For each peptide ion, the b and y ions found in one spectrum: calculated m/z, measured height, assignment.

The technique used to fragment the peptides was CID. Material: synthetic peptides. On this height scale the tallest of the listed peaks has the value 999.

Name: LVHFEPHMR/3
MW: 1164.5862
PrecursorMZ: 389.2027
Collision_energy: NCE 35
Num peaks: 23
153.583 4 y2++
175.119 127 y1
213.160 86 b2
222.113 40 y3++
249.147 39 b4++
270.639 999 y4++
306.159 82 y2
313.668 15 b5++
335.160 13 y5++
350.219 94 b3
362.195 47 b6++
408.695 137 y6++
430.724 37 b7++
443.218 60 y3
477.224 957 y7++
496.245 11 b8++
497.287 37 b4
526.758 241 y8++
540.271 73 y4
626.330 256 b5
669.314 28 y5
723.382 2 b6
816.382 32 y6

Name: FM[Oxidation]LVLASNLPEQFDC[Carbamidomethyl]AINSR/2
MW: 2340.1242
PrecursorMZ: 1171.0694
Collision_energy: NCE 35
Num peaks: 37
376.194 65 y3
408.195 42 b3
489.278 46 y4
507.264 49 b4
560.315 43 y5
620.275 56 y10++
620.348 56 b5
691.385 68 b6
720.346 99 y6
725.343 7 y12++
778.417 36 b7
782.365 11 y13++
835.373 135 y7
861.399 12 y15++
892.460 74 b8
967.475 20 y17++
982.441 127 y8
1005.544 375 b9
1024.017 17 y18++
1097.535 29 y19++
1102.597 13 b10
1110.500 91 y9
1231.639 25 b11
1239.542 23 y10
1336.595 999 y11
1359.698 22 b12
1449.679 133 y12
1506.766 22 b13
1563.722 72 y13
1621.793 17 b14
1650.754 128 y14
1721.791 64 y15
1781.824 6 b15
1834.875 40 y16
1852.861 9 b16
1933.944 4 y17
1965.945 16 b17

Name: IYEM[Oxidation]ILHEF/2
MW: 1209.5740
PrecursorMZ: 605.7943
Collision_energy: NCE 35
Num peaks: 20
273.140 1 y4++
277.155 407 b2
295.129 34 y2
403.199 3 y6++
406.197 73 b3
432.188 821 y3
458.733 85 b7++
467.721 82 y7++
523.255 317 b8++
545.272 288 y4
549.252 241 y8++
553.233 132 b4
658.356 170 y5
666.317 212 b5
779.401 487 b6
805.391 283 y6
916.460 272 b7
934.434 999 y7
1045.502 80 b8
1097.497 163 y8

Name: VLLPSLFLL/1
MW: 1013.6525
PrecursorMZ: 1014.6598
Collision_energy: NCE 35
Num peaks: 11
326.244 17 b3
423.297 66 b4
505.338 6 y4
510.329 48 b5
592.370 3 y5
623.413 157 b6
689.423 661 y6
770.481 626 b7
802.507 273 y7
883.565 999 b8
915.591 12 y8

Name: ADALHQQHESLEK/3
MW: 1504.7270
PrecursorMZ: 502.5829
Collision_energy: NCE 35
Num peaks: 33
147.113 18 y1
187.071 88 b2
195.123 6 y3++
258.108 223 b3
276.155 65 y2
303.161 3 y5++
371.193 161 b4
371.690 161 y6++
382.688 13 b7++
389.239 18 y3
435.719 16 y7++
451.217 101 b8++
476.271 240 y4
508.251 13 b5
515.739 96 b9++
559.255 139 b10++
568.278 999 y9++
605.314 158 y5
615.797 116 b11++
624.820 511 y10++
636.310 74 b6
660.339 843 y11++
680.318 584 b12++
717.852 478 y12++
742.373 60 y6
764.369 27 b7
870.432 23 y7
901.427 7 b8
998.490 22 y8
1030.470 6 b9
1117.502 1 b10
1135.549 5 y9
1230.586 2 b11

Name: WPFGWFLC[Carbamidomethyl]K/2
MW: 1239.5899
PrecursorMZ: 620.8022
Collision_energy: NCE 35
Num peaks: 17
284.139 197 b2
284.152 197 y4++
307.143 140 y2
377.191 106 y5++
420.228 268 y3
431.208 256 b3
479.236 79 y7++
488.229 226 b4
527.763 782 y8++
567.296 999 y4
753.375 389 y5
810.397 637 y6
821.377 321 b6
934.461 219 b7
957.465 781 y7
1054.518 451 y8
1094.492 437 b8

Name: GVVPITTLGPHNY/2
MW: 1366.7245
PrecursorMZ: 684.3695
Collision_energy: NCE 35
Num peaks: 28
256.166 27 b3
296.124 2 y2
353.218 4 b4
401.198 1 y7++
433.183 7 y3
451.722 1 y8++
466.302 22 b5
508.264 6 y9++
530.236 28 y4
536.811 3 b11++
556.790 999 y10++
567.350 16 b6
587.257 101 y5
593.833 20 b12++
606.325 156 y11++
655.859 2 y12++
668.398 8 b7
700.341 27 y6
781.482 73 b8
801.389 29 y7
838.503 27 b9
902.437 62 y8
935.556 2 b10
1015.521 10 y9
1072.615 2 b11
1112.573 251 y10
1186.658 1 b12
1211.642 4 y11

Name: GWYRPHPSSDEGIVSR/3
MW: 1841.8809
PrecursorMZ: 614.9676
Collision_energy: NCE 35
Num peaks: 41
175.119 10 y1
181.113 1 y3++
244.108 42 b2
262.151 34 y2
266.166 4 y5++
282.140 21 b4++
330.666 6 b5++
330.687 6 y6++
361.219 73 y3
388.201 31 y7++
399.196 91 b6++
447.722 48 b7++
474.303 54 y4
475.233 21 y9++
491.238 88 b8++
523.759 765 y10++
531.325 224 y5
534.754 77 b9++
563.273 102 b4
592.268 317 b10++
592.289 317 y11++
640.815 29 y12++
656.789 135 b11++
660.325 219 b5
660.367 219 y6
685.300 95 b12++
718.866 40 y13++
741.842 104 b13++
775.394 114 y7
791.376 135 b14++
797.384 999 b6
800.397 358 y14++
862.427 276 y8
893.437 2 y15++
894.437 8 b7
949.458 117 y9
981.469 5 b8
1046.511 101 y10
1068.501 2 b9
1183.528 5 b10
1183.570 5 y11

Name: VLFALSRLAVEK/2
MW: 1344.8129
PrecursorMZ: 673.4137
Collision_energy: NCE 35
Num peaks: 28
213.160 91 b2
276.155 230 y2
358.227 45 y6++
360.228 135 b3
375.224 172 y3
394.245 36 b7++
431.265 143 b4
446.261 113 y4
458.285 118 y8++
486.305 104 b9++
493.803 105 y9++
544.349 168 b5
559.345 196 y5
567.338 999 y10++
600.361 199 b11++
623.880 313 y11++
631.381 132 b6
715.446 197 y6
787.482 226 b7
802.478 393 y7
900.567 275 b8
915.562 348 y8
971.604 573 b9
986.599 312 y9
1070.672 959 b10
1133.668 353 y10
1199.715 602 b11
1246.752 7 y11

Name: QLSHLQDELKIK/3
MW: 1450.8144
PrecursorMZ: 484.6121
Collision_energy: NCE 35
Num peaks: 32
130.602 4 y2++
147.113 70 y1
242.150 184 b2
251.192 204 y4++
260.197 140 y2
290.166 48 b5++
315.713 289 y5++
329.182 32 b3
354.195 71 b6++
373.226 148 y6++
388.292 180 y3
411.709 80 b7++
437.256 266 y7++
466.241 255 b4
476.230 220 b8++
493.798 770 y8++
501.376 382 y4
532.772 29 b9++
562.327 602 y9++
579.325 220 b5
596.820 85 b10++
605.843 999 y10++
630.419 280 y5
653.362 744 b11++
662.385 176 y11++
707.383 18 b6
745.445 583 y6
822.410 53 b7
873.504 127 y7
951.453 11 b8
986.588 14 y8
1064.537 19 b9